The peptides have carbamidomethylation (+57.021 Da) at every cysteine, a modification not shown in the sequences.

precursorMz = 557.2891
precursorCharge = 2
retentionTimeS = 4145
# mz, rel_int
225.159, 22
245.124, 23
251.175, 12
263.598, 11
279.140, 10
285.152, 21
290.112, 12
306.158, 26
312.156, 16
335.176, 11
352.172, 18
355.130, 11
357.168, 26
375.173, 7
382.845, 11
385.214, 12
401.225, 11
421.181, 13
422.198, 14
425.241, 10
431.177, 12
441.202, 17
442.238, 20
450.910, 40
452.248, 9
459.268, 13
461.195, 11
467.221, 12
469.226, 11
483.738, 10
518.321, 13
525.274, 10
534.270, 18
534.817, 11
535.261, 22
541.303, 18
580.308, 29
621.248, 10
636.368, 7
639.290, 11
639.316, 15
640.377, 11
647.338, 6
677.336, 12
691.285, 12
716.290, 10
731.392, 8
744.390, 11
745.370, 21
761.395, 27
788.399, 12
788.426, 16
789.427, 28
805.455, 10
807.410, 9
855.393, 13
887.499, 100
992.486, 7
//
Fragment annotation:
y(2)	306.158
b(3)-H2O	335.176
y(3)	421.181
b(4)	467.221
y(4)	534.270
b(5)	580.308
y(6)	761.395
Likeliest peptide: [Gln->pyro-Glu]-QLQNLLDMR
Confidence: fairly high
Formula: C47H80N14O15S
Calculated mass: 1112.5648 Da
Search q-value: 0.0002
Residues whose order the peaks leave open: Q1-Q3, M8-R9

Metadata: The biological source of the sample is Arabidopsis thaliana. Recorded for this sample: extract: IgG bead affinity purification, in-gel tryptic digest. The protease used was trypsin. MS/MS acquired on maXis.